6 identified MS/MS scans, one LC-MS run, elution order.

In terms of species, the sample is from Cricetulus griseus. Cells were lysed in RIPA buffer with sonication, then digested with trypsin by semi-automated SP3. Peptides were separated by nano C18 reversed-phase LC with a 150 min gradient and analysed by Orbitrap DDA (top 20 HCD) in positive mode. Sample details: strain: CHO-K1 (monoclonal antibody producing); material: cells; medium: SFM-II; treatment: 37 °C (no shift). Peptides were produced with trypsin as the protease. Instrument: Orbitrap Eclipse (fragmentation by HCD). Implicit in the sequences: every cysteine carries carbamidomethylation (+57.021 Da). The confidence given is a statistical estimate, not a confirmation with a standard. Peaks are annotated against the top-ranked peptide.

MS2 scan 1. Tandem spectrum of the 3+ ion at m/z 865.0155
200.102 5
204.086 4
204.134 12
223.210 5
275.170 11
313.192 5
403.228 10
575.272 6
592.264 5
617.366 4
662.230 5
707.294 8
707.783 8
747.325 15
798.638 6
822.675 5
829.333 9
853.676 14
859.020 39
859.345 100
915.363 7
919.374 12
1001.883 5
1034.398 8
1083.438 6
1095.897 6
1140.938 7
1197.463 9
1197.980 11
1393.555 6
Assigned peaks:
204.134	y2+ +GK
275.170	y3+ +A
403.228	y5+ +GA
575.272	y7+ +GD
747.325	y9+ +GD
919.374	y11+ +GD
1034.398	y12+ +D
1083.438	y21++
1140.938	y22++ +D
1197.463	y23++ +L
200.102	b2+ +QA
313.192	b3+ +L
1095.897	b20++
592.264	b10-NH3++
707.294	b12-NH3++
829.333	b14-NH3++
915.363	b16-NH3++
859.020	prec-H2O+++
859.345	prec-NH3+++
Candidate: QALDEKERDDDDEDGDGDGDGAAGK - 0.90
Elemental formula: C99H153N31O51; Theoretical neutral mass: 2592.0332 Da; Bond coverage: 10 of 24

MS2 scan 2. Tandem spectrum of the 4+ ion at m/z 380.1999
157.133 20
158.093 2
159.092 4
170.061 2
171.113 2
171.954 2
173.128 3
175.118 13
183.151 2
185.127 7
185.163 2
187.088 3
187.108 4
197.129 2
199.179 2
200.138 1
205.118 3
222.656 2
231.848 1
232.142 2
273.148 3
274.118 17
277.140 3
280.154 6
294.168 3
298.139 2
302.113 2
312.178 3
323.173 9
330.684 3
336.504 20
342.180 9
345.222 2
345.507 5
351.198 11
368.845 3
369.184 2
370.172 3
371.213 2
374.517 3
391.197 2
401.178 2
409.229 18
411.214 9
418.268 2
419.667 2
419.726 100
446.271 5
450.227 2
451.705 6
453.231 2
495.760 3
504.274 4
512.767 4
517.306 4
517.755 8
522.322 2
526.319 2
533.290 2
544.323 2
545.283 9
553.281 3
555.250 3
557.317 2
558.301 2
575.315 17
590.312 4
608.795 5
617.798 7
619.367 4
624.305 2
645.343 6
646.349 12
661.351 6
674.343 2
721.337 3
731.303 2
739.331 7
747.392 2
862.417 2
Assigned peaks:
175.118	y1+ +R
391.197	y3+ +TD
504.274	y4+ +L
747.392	y6+ +KD
862.417	y7+ +D
495.760	y8++ +K
553.281	y9++ +D
369.184	y9+++
617.798	y10++ +E
674.343	y11++ +L
171.113	b2+ +VA
158.093	y1-NH3+
608.795	y10-H2O++
Candidate: VALEDKDKDLTDR - 0.90
Elemental formula: C63H108N18O25; Theoretical neutral mass: 1516.7733 Da; Bond coverage: 9 of 12

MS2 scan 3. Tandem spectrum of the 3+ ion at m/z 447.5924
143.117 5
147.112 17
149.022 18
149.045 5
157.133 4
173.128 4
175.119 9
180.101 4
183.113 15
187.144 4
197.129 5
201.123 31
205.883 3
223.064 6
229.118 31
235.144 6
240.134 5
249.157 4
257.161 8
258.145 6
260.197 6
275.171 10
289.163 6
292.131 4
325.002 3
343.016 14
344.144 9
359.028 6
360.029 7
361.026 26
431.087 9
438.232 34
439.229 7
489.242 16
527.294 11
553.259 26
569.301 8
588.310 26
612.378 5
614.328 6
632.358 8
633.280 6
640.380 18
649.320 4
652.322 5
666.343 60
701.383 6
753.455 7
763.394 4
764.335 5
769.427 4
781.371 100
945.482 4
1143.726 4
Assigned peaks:
175.119	y1+ +R
289.163	y2+ +N
489.242	y4+ +AE
588.310	y5+ +V
527.294	b4+
640.380	b5+ +L
753.455	b6+ +L
Candidate: LREQLLVAENR - 0.90
Elemental formula: C57H101N19O18; Theoretical neutral mass: 1339.7572 Da; Bond coverage: 6 of 10
Probable second peptide in the scan: IDIDYQK (2+, m/z 447.73): y1+ 147.112, b2+ 229.118, y2+ 275.171, y3+ 438.232, y4+ 553.259, y5+ 666.343, y6+ 781.371

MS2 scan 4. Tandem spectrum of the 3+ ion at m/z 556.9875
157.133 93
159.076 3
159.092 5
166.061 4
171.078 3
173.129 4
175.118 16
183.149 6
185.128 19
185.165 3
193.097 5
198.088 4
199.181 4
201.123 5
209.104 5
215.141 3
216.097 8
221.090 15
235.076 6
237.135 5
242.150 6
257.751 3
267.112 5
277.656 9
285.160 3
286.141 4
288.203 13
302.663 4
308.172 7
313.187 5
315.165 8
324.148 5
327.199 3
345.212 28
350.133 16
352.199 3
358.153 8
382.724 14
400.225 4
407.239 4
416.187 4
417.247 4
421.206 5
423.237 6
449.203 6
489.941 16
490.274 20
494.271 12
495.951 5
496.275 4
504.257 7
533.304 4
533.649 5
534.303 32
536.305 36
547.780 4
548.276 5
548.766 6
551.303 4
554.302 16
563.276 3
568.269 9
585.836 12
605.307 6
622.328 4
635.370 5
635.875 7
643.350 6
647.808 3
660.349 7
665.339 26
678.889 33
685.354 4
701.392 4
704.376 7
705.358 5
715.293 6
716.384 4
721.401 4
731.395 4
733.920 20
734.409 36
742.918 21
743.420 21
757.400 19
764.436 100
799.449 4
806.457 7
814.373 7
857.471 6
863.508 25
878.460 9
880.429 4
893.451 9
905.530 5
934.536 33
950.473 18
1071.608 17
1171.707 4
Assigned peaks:
175.118	y1+ +R
288.203	y2+ +L
417.247	y3+ +E
554.302	y4+ +H
277.656	y4++
764.436	y6+ +PL
382.724	y6++
863.508	y7+ +V
934.536	y8+ +A
1071.608	y9+ +H
536.305	y9++
585.836	y10++ +V
635.370	y11++ +V
678.889	y12++ +S
742.918	y13++ +Q
799.449	y14++ +L
185.128	b2+ +AL
313.187	b3+ +Q
400.225	b4+ +S
806.457	b8+
905.530	b9+ +V
733.920	y13-H2O++
734.409	y13-NH3++
157.133	a2+
198.088	int QS-H2O
209.104	int HA
216.097	int QS
237.135	int VH
242.150	int LQ
308.172	int VHA
315.165	int QSV
407.239	int VVHA
423.237	int SVVH
635.875	y11++ iso1
743.420	y13++ iso1
Candidate: ALQSVVHAVPLHELR - 0.99
Elemental formula: C75H125N23O20; Theoretical neutral mass: 1667.9471 Da; Bond coverage: 13 of 14

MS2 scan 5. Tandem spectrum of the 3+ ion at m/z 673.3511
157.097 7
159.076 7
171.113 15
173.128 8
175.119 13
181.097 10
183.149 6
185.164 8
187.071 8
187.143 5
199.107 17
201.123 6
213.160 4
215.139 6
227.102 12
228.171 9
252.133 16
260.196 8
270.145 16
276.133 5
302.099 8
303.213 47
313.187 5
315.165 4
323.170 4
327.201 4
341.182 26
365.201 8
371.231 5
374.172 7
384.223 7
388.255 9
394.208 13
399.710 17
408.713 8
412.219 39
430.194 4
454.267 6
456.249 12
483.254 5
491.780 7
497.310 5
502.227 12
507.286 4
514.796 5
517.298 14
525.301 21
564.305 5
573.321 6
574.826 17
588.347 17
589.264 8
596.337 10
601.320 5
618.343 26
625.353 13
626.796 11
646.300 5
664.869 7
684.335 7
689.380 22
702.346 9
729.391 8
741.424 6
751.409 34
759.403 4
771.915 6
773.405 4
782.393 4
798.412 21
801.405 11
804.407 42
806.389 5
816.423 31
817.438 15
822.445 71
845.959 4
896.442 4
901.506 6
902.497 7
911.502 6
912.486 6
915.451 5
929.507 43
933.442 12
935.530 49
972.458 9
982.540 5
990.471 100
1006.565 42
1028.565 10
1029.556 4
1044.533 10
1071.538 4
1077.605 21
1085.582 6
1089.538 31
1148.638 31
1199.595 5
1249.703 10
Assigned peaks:
260.196	y2+ +LK
388.255	y3+ +Q
517.298	y4+ +E
618.343	y5+ +T
689.380	y6+ +A
804.407	y7+ +D
933.442	y8+ +E
990.471	y9+ +G
1089.538	y10+ +V
228.171	b2+ +KV
454.267	b4+ +PE
729.391	b6+ +FQ
365.201	b6++
816.423	b7+ +S
408.713	b7++
929.507	b8+ +L
1028.565	b9+ +V
514.796	b9++
371.231	y3-NH3+
601.320	y5-NH3+
972.458	y9-H2O+
1071.538	y10-H2O+
798.412	b7-H2O+
399.710	b7-H2O++
911.502	b8-H2O+
912.486	b8-NH3+
456.249	b8-H2O++
901.506	a8+
302.099	int GED
374.172	int PEF
430.194	int ATEQ
502.227	int PEFQ
589.264	int PEFQS
702.346	int PEFQSL
Candidate: KVPEFQSLVGEDATEQLK - 0.99
Elemental formula: C89H144N22O31; Theoretical neutral mass: 2017.0368 Da; Bond coverage: 13 of 17

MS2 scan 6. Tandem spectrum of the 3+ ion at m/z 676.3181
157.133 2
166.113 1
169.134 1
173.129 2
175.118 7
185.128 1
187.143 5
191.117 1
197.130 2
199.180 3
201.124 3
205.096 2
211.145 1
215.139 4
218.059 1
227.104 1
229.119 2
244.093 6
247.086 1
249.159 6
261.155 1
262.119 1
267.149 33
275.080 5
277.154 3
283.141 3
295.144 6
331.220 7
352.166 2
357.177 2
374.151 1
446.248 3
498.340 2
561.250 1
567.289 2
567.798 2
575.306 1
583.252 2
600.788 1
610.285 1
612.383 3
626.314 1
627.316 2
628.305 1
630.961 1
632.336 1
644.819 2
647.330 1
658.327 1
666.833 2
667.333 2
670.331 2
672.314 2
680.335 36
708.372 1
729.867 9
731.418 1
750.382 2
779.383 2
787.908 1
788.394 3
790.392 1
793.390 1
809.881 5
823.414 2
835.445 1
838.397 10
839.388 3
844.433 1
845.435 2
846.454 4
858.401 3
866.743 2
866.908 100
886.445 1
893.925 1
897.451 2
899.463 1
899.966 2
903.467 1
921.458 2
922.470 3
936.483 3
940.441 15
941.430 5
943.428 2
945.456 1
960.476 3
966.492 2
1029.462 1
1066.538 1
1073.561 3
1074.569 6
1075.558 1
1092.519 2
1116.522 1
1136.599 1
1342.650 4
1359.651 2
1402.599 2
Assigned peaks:
175.118	y1+ +R
331.220	y2+ +R
166.113	y2++
446.248	y3+ +D
903.467	y7+
567.289	y9++ +MV
1359.651	y11+ +PE
680.335	y11++
729.867	y12++ +V
809.881	y13++ +C
838.397	y14++ +G
866.908	y15++ +G
940.441	y16++ +F
295.144	b2+ +FF
352.166	b3+ +G
672.314	y5-NH3+
886.445	y7-NH3+
1342.650	y11-NH3+
858.401	y15-NH3++
267.149	a2+
169.134	int VP-CO
187.143	int LT-CO
197.130	int VP
205.096	int FG
215.139	int LT
218.059	int GC
227.104	int PE
244.093	int QD
262.119	int FGG
275.080	int GGC
374.151	int GGCV
Candidate: FFGGCVPEMVLTQDDRR - 0.99
Elemental formula: C87H135N25O27S2; Theoretical neutral mass: 2025.9401 Da; Bond coverage: 11 of 16